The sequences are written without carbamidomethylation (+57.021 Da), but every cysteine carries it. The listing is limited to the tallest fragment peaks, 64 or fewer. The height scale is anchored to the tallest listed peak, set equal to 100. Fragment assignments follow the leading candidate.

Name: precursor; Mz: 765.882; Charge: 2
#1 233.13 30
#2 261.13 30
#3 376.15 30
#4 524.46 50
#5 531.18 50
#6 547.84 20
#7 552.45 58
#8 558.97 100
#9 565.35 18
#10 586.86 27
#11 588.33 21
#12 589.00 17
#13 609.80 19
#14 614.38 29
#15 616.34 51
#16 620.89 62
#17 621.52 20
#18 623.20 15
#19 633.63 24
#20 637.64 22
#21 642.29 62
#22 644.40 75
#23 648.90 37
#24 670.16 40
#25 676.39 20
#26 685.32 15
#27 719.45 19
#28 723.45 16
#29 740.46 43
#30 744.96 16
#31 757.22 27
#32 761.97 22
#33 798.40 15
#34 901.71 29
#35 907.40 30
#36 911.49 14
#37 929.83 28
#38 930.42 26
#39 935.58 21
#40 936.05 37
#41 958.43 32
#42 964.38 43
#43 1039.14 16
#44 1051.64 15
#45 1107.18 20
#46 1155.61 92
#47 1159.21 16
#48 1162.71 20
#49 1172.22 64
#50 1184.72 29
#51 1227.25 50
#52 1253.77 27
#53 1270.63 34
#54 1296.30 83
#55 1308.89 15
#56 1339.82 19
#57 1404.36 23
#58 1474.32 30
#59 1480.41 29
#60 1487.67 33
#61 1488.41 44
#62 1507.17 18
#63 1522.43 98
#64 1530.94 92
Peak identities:
233.13 a2
261.13 b2
376.15 b3
685.32 y5
798.40 y6
911.49 y7
1155.61 y9
1270.63 y10
Plausible peptides:
  M[+15.9949]LDPFLLFDEFK: 90%
Modifications: oxidation on M1; Calculated monoisotopic mass: 1529.7476 Da; Measured neutral mass: 1529.749 Da; Order not fixed by the main ion series: M1-L2, P4-F5, F8-K12

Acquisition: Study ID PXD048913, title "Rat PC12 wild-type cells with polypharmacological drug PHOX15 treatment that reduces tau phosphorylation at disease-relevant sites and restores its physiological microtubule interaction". Origin (species): Rattus norvegicus. Protein cleavage by trypsin. Mass spectrometer: Q Exactive.